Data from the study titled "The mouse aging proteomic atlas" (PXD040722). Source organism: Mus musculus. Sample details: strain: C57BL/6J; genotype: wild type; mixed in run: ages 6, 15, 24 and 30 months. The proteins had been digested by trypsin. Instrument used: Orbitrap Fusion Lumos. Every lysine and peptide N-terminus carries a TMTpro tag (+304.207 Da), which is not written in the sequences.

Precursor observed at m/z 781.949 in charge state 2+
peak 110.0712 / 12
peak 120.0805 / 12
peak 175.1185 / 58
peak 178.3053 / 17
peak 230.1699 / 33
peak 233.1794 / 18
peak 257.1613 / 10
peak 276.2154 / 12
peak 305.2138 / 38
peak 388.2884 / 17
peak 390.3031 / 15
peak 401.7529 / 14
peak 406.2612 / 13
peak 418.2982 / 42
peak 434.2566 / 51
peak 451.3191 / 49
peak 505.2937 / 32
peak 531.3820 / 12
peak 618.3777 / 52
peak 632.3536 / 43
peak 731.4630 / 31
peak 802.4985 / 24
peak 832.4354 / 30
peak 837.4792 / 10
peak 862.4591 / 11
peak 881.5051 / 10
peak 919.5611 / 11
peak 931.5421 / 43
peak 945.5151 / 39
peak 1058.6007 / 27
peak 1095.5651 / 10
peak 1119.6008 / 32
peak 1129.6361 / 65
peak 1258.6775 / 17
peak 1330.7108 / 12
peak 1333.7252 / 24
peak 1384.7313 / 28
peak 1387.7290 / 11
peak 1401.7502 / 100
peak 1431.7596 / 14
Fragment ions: 175.12 is y1, 257.16 is y2-NH3, 305.21 is tag ion, 406.26 is a1, 434.26 is b1, 505.29 is b2, 618.38 is b3, 632.35 is y6, 731.46 is b4, 802.50 is b5, 832.44 is y8, 931.54 is b6, 945.52 is y9, 1058.60 is y10, 1119.60 is b8, 1129.64 is y11
Match: EALLAEMGVAVR
Posterior probability: 0.99
Runners-up: none close
Modified residues: only the fixed ones
Chemical formula: C62[13C]7H120N16[15N]2O20S
Calculated monoisotopic mass: 1561.8823 Da
Bond coverage: 8 of 11
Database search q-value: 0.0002
Taxon: Mus musculus
Neutral mass: 1561.883 Da
Residues whose order the peaks leave open: M7-G8, V9-V11